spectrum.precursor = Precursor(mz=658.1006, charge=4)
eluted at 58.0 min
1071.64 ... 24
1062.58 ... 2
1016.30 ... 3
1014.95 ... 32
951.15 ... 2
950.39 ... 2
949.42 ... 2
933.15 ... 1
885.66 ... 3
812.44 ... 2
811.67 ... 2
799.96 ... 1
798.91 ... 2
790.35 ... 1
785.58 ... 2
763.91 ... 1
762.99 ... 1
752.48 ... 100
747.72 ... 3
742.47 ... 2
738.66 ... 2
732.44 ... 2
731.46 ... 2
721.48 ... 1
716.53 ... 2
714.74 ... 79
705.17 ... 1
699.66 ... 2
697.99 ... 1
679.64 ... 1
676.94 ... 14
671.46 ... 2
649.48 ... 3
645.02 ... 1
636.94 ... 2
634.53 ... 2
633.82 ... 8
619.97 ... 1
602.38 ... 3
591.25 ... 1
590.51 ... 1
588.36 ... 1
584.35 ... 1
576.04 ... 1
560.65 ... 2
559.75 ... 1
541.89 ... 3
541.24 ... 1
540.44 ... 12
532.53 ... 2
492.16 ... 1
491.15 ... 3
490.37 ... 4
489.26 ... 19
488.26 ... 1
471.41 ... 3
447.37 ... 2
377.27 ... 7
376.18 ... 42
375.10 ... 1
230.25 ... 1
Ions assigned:
  376.18 y_1
  489.26 y_2
  602.38 y_3
  731.46 y_4
  540.44 b_7 2+
  885.66 b_13 2+
  1014.95 b_15 2+
  471.41 y_2-H2O
  377.27 y_1 isotope
  490.37 y_2 isotope
Matches: {"[TMT6plex]-HPNEIC[Carbamidomethyl]VPMSVEFEELLK[TMT6plex]": "near certain"}
Modifications: a TMT 6/10/11-plex tag on the N-terminus, carbamidomethylation on C6 and a TMT 6/10/11-plex tag on K18
Molecular formula: C112[13C]8H191N25[15N]2O34S2
From protein: Splicing factor 3A subunit 3 (SF3A3, Q12874)
Neutral mass: 2628.373 Da

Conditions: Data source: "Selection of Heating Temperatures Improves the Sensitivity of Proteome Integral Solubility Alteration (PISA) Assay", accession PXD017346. The sample was sourced from Homo sapiens. The study evaluates how the choice of heating temperatures affects the sensitivity of the proteome integral solubility alteration (PISA) thermal shift assay. Human cell line lysate was treated with a ligand (here 10 mM NAD) or control, heated at selected temperatures (52 and 54 °C), and the soluble fractions were compared by TMT-based quantitative proteomics. Lysates reduced (TCEP), alkylated (iodoacetamide), SP3 on-bead Lys-C/trypsin digestion, TMT labelling, pooling, high-pH reversed-phase fractionation into 24 fractions; LC-MS/MS with FAIMS on Orbitrap Fusion. Conditions of this sample: material: cell line lysate. The digesting enzyme was trypsin. The measurements used Orbitrap Fusion as the mass spectrometer and CID for fragmentation. Fragment m/z values are accurate only to about 0.5.